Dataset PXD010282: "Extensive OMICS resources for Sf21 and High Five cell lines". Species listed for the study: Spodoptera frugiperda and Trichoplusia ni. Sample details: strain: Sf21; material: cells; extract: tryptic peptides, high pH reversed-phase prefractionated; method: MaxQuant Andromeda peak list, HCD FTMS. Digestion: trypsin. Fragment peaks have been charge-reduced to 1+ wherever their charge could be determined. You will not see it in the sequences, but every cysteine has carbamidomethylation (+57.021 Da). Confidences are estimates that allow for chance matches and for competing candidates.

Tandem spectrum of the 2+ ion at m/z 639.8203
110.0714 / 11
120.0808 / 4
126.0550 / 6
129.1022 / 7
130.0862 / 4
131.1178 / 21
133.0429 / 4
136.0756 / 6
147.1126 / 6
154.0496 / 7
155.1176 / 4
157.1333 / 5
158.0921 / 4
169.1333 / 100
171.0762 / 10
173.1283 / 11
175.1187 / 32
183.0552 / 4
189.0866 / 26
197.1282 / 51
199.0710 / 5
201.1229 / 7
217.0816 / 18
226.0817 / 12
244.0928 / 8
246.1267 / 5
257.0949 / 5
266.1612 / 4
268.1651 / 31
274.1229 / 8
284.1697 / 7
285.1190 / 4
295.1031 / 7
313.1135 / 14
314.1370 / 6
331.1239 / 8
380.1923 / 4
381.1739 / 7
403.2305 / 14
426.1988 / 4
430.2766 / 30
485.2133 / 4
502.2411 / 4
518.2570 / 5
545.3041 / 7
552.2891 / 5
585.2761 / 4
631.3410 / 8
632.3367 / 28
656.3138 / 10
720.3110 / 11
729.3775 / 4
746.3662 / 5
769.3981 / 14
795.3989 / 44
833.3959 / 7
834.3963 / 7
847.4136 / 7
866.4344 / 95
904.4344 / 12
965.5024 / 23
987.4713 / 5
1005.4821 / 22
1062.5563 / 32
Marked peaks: y8 = 866.4344, y7 = 795.3989, y10 = 1062.5563, y1 = 175.1187, int(PVA) = 268.1651, y4 = 430.2766, y6 = 632.3367, a2 = 189.0866, y9 = 965.5024, b2 = 217.0816, y5 = 545.3041, imm. Y = 136.0756, b3 = 314.1370, b2-H2O = 199.0710, int(PVAYS) = 518.2570, y1-NH3 = 158.0921
Candidate sequences: {"SEPVAYSDAALR": "almost certain"}
PTMs: none; Chemical formula: C55H87N15O20; Precursor error: +0.7 ppm; Explained intensity: 44%; Bonds covered: 8 of 11; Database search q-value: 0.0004; Source protein: ER membrane protein complex subunit 6 (LOC118270374, A0A9R0D6G4); Location: 13-24; Neutral mass: 1277.626 Da